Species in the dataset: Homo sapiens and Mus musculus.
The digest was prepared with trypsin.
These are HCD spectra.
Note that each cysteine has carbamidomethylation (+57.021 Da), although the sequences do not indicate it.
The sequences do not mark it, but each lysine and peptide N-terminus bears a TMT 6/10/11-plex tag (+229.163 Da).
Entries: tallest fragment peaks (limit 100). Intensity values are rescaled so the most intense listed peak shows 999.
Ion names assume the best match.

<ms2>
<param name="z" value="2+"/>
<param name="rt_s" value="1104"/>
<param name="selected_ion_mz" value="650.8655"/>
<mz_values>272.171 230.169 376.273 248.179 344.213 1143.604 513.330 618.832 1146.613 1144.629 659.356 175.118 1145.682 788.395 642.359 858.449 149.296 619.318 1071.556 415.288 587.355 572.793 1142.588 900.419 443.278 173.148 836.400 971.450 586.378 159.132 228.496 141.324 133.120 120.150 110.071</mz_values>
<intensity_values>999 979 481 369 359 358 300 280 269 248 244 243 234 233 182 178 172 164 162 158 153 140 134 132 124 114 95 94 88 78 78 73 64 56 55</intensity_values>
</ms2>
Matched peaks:
376.273	y1
513.330	y2
858.449	y5
344.213	b1
443.278	b2
659.356	b4
788.395	b5
415.288	a2
642.359	precursor-17(2+)
110.071	imm. H
230.169	whole tag
Peptide call: NVSEEHK
Conf.: fairly high
Also possible: nothing close
Mods: only the fixed ones
Calculated monoisotopic mass: 1299.7189 Da
Bonds covered: 5 of 6
From protein: N-alpha-acetyltransferase 25, NatB auxiliary subunit (Naa25, Q8BWZ3)
Protein positions: 670-676